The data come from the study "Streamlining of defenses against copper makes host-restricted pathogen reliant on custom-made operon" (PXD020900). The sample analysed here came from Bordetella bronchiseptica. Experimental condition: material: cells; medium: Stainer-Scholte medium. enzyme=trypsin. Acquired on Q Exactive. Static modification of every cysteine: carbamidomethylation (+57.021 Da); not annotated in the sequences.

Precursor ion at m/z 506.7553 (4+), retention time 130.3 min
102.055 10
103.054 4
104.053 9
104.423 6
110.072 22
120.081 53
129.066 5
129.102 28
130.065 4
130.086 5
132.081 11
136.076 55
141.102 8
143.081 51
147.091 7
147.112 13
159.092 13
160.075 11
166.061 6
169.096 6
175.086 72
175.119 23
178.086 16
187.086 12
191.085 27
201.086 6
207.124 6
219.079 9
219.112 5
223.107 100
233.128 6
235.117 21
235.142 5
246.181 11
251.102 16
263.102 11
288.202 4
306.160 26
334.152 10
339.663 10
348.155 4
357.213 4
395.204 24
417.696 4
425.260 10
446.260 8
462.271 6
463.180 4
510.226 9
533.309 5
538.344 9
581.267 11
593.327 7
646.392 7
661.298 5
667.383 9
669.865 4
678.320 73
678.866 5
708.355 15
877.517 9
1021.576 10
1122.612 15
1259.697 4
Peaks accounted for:
175.119 → y1 +R
288.202 → y2 +I
425.260 → y3 +H
538.344 → y4 +L
667.383 → y5 +E
877.517 → y7 +PL
1021.576 → y9 +GS
1122.612 → y10 +T
1259.697 → y11 +H
678.866 → y12^2+ +P
251.102 → b2 +SY
669.865 → y12-H2O^2+
223.107 → a2
102.055 → immonium E
104.053 → immonium M
110.072 → immonium H
136.076 → immonium Y
Matches:
1. SYSMAGAPHTGSPLELHIR (0.99)
Chemical formula: C88H138N26O27S
Monoisotopic mass: 2022.9945 Da
Cleavages seen: 11 of 18
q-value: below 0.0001
Taxon: Bordetella bronchiseptica
Residues whose order the peaks leave open: S1-Y2, S3-A7, G11-S12, P13-L14
Likely interfering peptide: KAYVALKDGQEIDFAEVK [z=4] - y1 147.112, y2 246.181, y4 446.260, b4 462.271, b5 533.309, y5 593.327, b6 646.392, y6 708.355